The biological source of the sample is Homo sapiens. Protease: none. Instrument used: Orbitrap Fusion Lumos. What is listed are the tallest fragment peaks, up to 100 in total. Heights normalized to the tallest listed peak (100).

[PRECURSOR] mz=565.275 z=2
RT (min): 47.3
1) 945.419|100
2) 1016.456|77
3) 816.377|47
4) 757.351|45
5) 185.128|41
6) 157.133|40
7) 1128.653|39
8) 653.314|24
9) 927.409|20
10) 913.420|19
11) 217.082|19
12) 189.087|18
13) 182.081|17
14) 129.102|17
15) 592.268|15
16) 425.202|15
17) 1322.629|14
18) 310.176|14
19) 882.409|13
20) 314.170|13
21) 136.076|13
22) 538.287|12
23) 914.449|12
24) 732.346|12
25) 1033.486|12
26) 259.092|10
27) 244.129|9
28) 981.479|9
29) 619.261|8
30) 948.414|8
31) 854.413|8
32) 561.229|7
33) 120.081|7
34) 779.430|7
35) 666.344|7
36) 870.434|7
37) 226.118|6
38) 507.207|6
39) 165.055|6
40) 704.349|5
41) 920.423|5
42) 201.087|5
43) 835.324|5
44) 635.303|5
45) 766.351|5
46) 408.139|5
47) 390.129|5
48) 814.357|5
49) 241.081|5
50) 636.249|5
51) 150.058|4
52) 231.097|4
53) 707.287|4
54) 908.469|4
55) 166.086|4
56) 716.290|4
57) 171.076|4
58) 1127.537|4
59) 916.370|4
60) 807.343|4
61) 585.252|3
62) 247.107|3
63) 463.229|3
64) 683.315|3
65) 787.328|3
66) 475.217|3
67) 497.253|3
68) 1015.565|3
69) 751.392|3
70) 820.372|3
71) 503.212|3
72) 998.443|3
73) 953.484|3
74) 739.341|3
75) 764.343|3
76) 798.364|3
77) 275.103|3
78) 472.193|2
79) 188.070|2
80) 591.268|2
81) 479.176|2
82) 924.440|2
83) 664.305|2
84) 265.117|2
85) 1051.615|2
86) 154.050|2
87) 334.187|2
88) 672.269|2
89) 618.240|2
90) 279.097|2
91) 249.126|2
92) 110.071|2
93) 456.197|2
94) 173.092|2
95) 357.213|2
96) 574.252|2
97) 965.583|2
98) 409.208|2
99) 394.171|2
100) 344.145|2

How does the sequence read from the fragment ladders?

Converting the precursor at m/z 565.275 (2+) to neutral mass gives 1128.535 Da.

The y-ion series, read from the C-terminus, with a start of 19.018 (water plus a proton):
y1 182.081: +163.063 = Y
y2 310.176: +128.095 = K
y3 425.202: +115.026 = D
y4 538.287: +113.085 = L/I
y5 653.314: +115.027 = D
y6 816.377: +163.063 = Y
y7 945.419: +129.042 = E
y8 1016.456: +71.037 = A
MH+ - last y ion: 113.09 = L/I

The b-ion series, read from the N-terminus, with a start of 1.007 (one proton):
b2 185.128: +184.121 = a gap (could be A + L/I, in either order)
b3 314.170: +129.042 = E
b? 820.372: +506.202 = an unassigned stretch
Whole peptide (MH+, less water) minus the last b ion: 291.16 = a gap (could be K + Y, in either order)

The peptide that matches is LAEYDLDKY, with a calculated mass of 1128.534 Da. The ladders do not distinguish L from I.

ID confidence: 99%
Peak labels: 136.076 imm. Y, 157.133 a2, 173.092 int AE-CO, 182.081 y1, 185.128 b2, 201.087 int AE, 244.129 int DK, 279.097 int YD, 310.176 y2, 314.170 b3, 344.145 int DLD, 357.213 int LDK, 390.129 int EYD-H2O, 408.139 int EYD, 425.202 y3, 479.176 int AEYD, 507.207 int YDLD, 538.287 y4, 574.252 b5-H2O, 635.303 y5-H2O, 653.314 y5, 798.364 y6-H2O, 816.377 y6, 820.372 b7, 927.409 y7-H2O, 945.419 y7, 998.443 y8-H2O, 1016.456 y8
Likely co-fragmented peptide: SEFGNHYLY/2 at m/z 565.25, with 217.082 b2, 672.269 b6, 766.351 y6, 913.420 y7, 948.414 b8